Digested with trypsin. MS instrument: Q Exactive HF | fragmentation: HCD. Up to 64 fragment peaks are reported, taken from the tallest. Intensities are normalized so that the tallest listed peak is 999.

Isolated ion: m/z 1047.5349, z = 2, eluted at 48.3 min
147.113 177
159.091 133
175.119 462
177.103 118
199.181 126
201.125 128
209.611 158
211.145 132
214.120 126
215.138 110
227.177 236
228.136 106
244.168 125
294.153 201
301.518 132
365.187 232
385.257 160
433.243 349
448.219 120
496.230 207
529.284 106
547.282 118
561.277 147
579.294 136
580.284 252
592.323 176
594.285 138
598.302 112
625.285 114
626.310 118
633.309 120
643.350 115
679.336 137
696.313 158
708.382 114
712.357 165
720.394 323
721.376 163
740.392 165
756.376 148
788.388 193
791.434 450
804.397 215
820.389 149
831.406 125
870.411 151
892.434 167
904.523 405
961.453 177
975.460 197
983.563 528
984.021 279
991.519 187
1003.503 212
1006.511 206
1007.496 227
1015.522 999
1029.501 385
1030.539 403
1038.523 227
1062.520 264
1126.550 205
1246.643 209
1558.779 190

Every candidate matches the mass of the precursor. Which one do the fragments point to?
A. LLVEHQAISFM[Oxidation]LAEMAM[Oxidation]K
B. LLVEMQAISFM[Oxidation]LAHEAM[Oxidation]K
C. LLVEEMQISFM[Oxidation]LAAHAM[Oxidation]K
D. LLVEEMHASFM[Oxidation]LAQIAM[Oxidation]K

It is A, LLVEHQAISFM[Oxidation]LAEMAM[Oxidation]K. Tally of matched b and y ions: 10 for A, 5 for B, 6 for C and 6 for D.

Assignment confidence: 0.98
Fragment matches: y1 = 147.113; a2 = 199.181; b2 = 227.177; y2 = 294.153; y3 = 365.187; y4 = 496.230; y5-CH4SO = 561.277; y6 = 696.313; b6 = 720.394; y14-CH4SO²⁺ = 788.388; b7 = 791.434; y14²⁺ = 820.389; b16-NH3²⁺ = 892.434; b8 = 904.523; precursor-H2O²⁺ = 1038.523